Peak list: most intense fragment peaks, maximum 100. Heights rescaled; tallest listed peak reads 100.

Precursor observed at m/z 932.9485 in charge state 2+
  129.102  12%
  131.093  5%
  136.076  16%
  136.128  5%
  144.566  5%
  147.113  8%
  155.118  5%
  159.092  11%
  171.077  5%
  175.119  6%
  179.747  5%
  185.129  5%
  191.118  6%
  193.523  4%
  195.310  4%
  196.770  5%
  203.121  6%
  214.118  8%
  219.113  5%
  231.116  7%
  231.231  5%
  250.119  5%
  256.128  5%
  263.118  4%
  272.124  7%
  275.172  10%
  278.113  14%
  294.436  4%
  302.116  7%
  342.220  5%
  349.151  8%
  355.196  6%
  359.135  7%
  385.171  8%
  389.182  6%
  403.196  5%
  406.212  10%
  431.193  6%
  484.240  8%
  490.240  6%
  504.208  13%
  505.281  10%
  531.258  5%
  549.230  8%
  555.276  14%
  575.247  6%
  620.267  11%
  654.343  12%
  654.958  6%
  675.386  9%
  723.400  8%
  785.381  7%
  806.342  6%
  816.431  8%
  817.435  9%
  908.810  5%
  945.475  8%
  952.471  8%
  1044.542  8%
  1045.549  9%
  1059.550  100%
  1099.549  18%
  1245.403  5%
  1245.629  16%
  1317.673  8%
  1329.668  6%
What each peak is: y1 147.113, y3 275.172, y4 406.212, y5 505.281, y7 675.386, y11 1059.550, y12 1245.629, b3 272.124, b5 549.230, b6 620.267, b7 806.342, y1-H2O 129.102, y4-NH3 389.182, y10-NH3 945.475, internal PSA 256.128, internal NYA 349.151, internal PSAE 385.171, internal PSAEV 484.240, internal PSAEVA 555.276, imm(Y) 136.076, imm(W) 159.092
Best match: GDVNYAWPSAEVAVMGAK, 0.99
PTMs: none
Monoisotopic mass: 1863.8825 Da
Share of listed intensity explained: 49%
Backbone bonds with an ion: 9 of 17
Protein match: Propionyl-CoA carboxylase beta chain, mitochondrial (pccb, A0A8C4H9D3)
Position in protein: 470-487
Precursor neutral mass: 1863.882 Da

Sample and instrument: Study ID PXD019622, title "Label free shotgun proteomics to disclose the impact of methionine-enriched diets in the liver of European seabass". Taxonomy: Dicentrarchus labrax. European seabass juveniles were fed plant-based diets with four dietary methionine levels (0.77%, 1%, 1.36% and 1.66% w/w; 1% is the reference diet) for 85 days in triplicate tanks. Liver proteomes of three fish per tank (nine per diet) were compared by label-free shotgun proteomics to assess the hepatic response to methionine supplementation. The proteins underwent trypsin digestion. Measurements were performed with Q Exactive as the instrument.